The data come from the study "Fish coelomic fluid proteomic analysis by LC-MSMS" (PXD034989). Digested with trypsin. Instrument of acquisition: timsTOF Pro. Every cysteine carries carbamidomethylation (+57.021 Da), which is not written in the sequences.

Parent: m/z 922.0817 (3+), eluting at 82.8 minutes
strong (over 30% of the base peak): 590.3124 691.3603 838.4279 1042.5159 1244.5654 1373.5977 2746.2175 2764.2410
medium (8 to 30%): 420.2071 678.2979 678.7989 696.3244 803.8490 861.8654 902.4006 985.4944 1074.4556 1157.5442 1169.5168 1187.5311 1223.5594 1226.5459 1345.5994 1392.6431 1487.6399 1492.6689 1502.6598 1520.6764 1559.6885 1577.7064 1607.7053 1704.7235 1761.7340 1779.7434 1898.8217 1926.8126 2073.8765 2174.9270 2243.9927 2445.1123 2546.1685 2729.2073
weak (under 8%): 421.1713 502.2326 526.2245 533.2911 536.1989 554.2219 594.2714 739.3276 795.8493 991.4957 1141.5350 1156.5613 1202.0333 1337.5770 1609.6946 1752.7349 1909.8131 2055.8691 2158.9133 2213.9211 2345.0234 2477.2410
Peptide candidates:
#1 SMTSLSHGTDGLGEFSDGFFTGLGTDK, probability 99%
Formula: C119H178N30O44S | Share of listed intensity explained: 75% | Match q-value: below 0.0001 | Protein match: Fibrinogen alpha chain (fga, A0A6P6JKQ0) | Position in protein: 365-391 | Observed mass: 2763.223 Da
Assigned peaks: 420.21 = y4; 421.17 = internal-GEFS; 502.23 = b5-H2O; 533.29 = y5; 590.31 = y6; 594.27 = b12^2+; 678.30 = b14-H2O^2+; 678.80 = b14-H2O^2+ isotope; 691.36 = y7; 696.32 = y13^2+; 838.43 = y8; 861.87 = b17^2+; 902.40 = b9; 985.49 = y9; 1042.52 = y10; 1074.46 = b11; 1157.54 = y11; 1169.52 = b12-H2O; 1187.53 = b12; 1226.55 = b13-H2O; 1345.60 = a14; 1373.60 = b14; 1492.67 = a15; 1502.66 = b15-H2O; 1520.68 = b15; 1559.69 = y15-H2O; 1577.71 = y15; 1607.71 = b16; 1704.72 = b17-H2O; 1761.73 = b18-H2O; 1779.74 = b18; 1898.82 = a19; 1926.81 = b19; 2055.87 = b20-H2O; 2073.88 = b20; 2174.93 = b21; 2213.92 = b22-H2O; 2345.02 = b23; 2445.11 = y24; 2546.17 = y25; 2764.24 = precursor